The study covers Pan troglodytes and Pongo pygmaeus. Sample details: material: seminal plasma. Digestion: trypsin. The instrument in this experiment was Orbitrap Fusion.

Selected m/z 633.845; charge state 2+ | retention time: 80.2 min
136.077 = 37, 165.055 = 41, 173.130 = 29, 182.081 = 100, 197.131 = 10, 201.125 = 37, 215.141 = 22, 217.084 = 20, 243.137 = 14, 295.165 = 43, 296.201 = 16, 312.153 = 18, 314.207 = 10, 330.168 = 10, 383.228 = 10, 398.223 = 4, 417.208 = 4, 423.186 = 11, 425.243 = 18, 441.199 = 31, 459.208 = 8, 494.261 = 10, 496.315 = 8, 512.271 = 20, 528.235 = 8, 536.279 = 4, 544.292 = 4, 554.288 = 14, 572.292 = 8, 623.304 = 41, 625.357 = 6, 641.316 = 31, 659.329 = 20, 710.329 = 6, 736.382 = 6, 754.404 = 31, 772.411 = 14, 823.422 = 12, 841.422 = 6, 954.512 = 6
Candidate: ELSELSLLSLY, 0.99
Elemental formula: C58H95N11O20 | Intensity explained: 67% | Backbone bonds with an ion: 8 of 10 | Residues whose order the peaks leave open: E1-L2, L8-S9
Fragment annotation: [(136.08, "immonium Y"), (173.13, "internal LS-28"), (182.08, "y1"), (201.13, "internal LS"), (215.14, "a2"), (217.08, "internal SE"), (243.14, "b2"), (295.17, "y2"), (312.15, "b3-18"), (314.21, "internal LSL"), (330.17, "b3"), (441.20, "b4-18"), (459.21, "b4"), (554.29, "b5-18"), (572.29, "b5"), (641.32, "b6-18"), (659.33, "b6"), (754.40, "b7-18"), (772.41, "b7"), (954.51, "b9-18")]